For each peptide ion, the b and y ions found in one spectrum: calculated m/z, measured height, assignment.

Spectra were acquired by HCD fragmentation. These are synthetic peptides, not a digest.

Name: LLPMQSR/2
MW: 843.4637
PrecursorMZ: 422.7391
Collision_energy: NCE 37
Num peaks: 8
175.119 22 y1+
227.175 6 b2+
262.151 10 y2+
309.655 16 y5++
390.210 45 y3+
521.250 97 y4+
618.303 100 y5+
731.387 2 y6+

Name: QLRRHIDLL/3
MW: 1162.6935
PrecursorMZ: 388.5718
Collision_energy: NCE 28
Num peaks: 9
132.102 9 y1+
245.186 1 y2+
277.680 1 b4++
346.209 2 b5++
402.751 1 b6++
460.265 100 b7++
516.807 12 b8++
518.325 1 y8++
554.352 1 b4+

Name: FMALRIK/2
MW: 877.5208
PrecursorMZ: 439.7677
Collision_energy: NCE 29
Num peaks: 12
147.113 3 y1+
260.197 1 y2+
279.116 11 b2+
300.713 3 y5++
310.173 1 b5++
350.153 3 b3+
366.233 9 y6++
416.298 4 y3+
529.382 14 y4+
600.419 100 y5+
619.338 3 b5+
731.460 32 y6+